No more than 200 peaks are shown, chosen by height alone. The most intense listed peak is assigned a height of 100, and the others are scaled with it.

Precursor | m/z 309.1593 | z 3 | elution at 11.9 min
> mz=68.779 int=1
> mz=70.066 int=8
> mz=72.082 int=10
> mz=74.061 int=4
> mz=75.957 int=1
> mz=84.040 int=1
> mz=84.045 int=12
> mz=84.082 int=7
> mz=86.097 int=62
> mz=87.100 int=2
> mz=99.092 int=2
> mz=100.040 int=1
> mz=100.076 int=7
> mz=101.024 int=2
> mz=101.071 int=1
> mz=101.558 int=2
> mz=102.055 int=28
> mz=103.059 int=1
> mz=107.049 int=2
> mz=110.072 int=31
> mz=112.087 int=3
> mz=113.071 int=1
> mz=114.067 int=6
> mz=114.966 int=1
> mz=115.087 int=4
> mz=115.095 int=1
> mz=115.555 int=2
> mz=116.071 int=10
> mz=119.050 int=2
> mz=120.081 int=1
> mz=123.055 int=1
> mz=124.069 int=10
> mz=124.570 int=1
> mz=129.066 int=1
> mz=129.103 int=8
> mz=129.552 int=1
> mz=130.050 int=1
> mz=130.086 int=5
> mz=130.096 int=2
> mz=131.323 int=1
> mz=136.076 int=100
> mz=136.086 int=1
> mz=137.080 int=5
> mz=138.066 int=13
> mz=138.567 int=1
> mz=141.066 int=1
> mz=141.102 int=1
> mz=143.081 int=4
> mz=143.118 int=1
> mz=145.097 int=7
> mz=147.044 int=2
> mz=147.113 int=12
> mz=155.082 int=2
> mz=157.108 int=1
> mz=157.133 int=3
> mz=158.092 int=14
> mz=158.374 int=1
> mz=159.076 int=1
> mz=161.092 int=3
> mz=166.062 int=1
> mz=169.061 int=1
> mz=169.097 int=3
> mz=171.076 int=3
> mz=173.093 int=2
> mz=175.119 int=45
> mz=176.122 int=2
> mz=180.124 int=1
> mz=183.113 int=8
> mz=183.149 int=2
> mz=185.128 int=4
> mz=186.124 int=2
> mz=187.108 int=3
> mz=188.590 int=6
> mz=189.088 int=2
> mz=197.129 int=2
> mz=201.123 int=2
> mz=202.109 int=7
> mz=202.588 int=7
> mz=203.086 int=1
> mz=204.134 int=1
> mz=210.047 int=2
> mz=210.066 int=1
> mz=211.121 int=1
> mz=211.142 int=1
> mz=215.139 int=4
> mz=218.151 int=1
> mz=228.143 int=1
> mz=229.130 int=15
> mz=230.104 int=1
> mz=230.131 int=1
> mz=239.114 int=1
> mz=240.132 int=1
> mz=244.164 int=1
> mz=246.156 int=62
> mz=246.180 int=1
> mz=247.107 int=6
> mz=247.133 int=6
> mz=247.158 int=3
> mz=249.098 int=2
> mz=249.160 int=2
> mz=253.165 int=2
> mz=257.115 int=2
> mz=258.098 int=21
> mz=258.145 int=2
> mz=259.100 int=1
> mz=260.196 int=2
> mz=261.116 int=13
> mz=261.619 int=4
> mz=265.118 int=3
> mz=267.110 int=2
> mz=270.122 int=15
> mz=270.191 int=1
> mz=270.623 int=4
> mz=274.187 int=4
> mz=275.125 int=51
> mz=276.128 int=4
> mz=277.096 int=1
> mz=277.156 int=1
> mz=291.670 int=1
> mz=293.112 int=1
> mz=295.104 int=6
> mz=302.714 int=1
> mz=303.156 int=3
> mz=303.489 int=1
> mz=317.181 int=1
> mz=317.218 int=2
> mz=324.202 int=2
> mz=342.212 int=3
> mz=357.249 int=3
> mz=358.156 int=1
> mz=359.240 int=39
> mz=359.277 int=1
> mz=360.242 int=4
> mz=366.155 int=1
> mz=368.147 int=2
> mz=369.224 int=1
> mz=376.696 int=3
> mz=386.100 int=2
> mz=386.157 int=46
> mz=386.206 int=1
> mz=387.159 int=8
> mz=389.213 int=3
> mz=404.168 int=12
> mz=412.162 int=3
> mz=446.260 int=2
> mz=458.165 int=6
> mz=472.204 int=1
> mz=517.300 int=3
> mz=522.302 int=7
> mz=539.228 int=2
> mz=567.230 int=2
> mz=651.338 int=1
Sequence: HHEYLAR
Probability: 0.95
Precursor error: -0.6 ppm
Matched intensity: 65%
Bonds covered: 5 of 6
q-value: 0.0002
Source protein: Small ribosomal subunit protein uS5 (rps-2, P51403)
Protein positions: 265-271
Taxon: Caenorhabditis elegans
Marked peaks: 175.12: y1, 246.16: y2, 359.24: y3, 180.12: y3^2+, 522.30: y4, 275.13: b2, 138.07: b2^2+, 404.17: b3, 202.59: b3^2+, 567.23: b4, 157.11: y1-H2O, 158.09: y1-NH3, 229.13: y2-NH3, 342.21: y3-NH3, 257.12: b2-H2O, 386.16: b3-H2O, 247.13: a2, 303.16: precursor-H2O^3+, 157.13: LA-CO internal, 185.13: LA internal, 239.11: HE-CO internal, 249.10: HE-H2O internal, 249.16: YL-CO internal, 265.12: EY-CO internal, 267.11: HE internal, 277.16: YL internal, 293.11: EY internal, 84.05: imm(E-H2O), 86.10: imm(L/I), 102.06: imm(E), 110.07: imm(H), 112.09: imm(R-NH3), 136.08: imm(Y), 87.10: imm(L/I) 13C, 103.06: imm(E) 13C, 137.08: imm(Y) 13C, 138.57: b2^2+ 13C, 176.12: y1 13C, 230.13: y2-NH3 13C, 276.13: b2 13C, 303.49: precursor-H2O^3+ 13C, 360.24: y3 13C, 387.16: b3-H2O 13C

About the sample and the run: The study's record names Caenorhabditis elegans and Homo sapiens. Worm lysates were used for GFP-Trap or UV-crosslinked biotinylated-probe mRNA pull-down. Bound proteins were digested on-bead with the iST kit (trypsin) and measured label-free on a Q Exactive HF. Digest: trypsin. Instrument = Q Exactive HF; fragmentation = HCD.